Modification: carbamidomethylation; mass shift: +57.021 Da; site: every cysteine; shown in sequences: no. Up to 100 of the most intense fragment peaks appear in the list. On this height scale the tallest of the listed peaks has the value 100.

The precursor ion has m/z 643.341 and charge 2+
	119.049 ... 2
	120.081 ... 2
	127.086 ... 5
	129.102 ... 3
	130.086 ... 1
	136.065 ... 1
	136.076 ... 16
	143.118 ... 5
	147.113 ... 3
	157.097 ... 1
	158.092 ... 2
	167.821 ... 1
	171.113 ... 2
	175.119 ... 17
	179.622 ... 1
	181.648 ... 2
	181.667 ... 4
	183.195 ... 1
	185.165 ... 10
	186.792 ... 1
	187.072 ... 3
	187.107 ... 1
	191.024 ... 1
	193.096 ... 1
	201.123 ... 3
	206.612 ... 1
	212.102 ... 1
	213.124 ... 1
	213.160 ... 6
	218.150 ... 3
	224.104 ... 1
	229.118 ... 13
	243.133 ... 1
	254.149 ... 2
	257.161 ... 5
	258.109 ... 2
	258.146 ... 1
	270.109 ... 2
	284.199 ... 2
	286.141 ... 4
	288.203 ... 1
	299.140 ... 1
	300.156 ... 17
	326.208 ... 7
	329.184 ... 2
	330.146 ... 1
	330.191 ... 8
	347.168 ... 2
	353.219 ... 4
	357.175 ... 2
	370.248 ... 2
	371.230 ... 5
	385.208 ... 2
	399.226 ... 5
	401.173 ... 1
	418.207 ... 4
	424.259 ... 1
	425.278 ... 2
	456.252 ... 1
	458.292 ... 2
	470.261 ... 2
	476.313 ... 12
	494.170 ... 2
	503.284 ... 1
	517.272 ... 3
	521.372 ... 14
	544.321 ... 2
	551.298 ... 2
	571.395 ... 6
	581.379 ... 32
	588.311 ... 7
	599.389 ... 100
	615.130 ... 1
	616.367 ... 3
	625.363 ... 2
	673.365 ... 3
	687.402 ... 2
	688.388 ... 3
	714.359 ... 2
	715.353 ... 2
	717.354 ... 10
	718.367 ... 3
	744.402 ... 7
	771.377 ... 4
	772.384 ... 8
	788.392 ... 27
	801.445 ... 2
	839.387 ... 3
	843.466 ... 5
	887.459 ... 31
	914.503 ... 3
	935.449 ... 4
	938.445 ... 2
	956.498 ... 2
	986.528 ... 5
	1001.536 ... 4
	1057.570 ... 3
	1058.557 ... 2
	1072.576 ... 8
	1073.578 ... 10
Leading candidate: LDAVVAEAVAGDR (high)
Elemental formula: C54H92N16O20
Matched intensity: 28%
Cleavages seen: 10 of 12
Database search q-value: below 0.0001
Protein match: ECF RNA polymerase sigma factor SigD (sigD, P9WGG9)
Protein positions: 29-41
Measured neutral mass: 1284.667 Da
Peak labels: y9 at 887.46, y8 at 788.39, b3 at 300.16, y1 at 175.12, b2 at 229.12, y7 at 717.35, y6 at 588.31, b4 at 399.23, y10 at 986.53, y4 at 418.21, internal-DAV at 286.14, a2 at 201.12, y5 at 517.27, y11 at 1057.57, y1-NH3 at 158.09, internal-DAVV at 385.21, y3 at 347.17
Likely also present: VIASAVAEGLQAR (2+, m/z 642.87): b2 at 213.16, b3 at 284.20, b4 at 371.23, y5 at 544.32, y6 at 673.37, y7 at 744.40, y8 at 843.47, y9 at 914.50, y10 at 1001.54, y11 at 1072.58

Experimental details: Biological source: Mycobacterium tuberculosis H37Rv. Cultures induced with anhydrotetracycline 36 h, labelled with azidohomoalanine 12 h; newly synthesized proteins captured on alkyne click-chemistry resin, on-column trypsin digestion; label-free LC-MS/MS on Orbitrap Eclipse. Digestion enzyme: trypsin. Instrument = Orbitrap Eclipse.